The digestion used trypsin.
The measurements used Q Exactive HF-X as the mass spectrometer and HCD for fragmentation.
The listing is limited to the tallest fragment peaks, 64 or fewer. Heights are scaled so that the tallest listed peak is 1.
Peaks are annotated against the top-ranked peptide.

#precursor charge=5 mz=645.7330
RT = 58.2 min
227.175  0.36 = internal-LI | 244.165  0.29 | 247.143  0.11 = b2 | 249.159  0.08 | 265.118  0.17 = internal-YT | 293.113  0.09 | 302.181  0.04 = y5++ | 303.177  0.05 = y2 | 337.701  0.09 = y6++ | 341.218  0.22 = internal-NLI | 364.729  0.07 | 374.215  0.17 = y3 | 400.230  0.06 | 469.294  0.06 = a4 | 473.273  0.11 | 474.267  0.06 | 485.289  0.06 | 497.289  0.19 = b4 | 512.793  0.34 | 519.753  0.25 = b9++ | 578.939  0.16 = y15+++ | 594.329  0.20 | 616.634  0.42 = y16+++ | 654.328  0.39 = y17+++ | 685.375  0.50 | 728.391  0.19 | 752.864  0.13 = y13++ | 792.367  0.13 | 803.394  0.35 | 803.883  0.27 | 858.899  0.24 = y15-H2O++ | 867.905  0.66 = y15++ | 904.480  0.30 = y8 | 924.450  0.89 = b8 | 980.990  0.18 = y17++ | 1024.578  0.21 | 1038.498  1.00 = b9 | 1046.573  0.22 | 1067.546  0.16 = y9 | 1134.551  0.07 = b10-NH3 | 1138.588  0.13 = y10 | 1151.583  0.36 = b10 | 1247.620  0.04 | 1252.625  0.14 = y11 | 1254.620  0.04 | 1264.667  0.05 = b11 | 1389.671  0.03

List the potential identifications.
FVIHPESNNLIIIETDHNAYTEATKAQR
Match probability: 0.99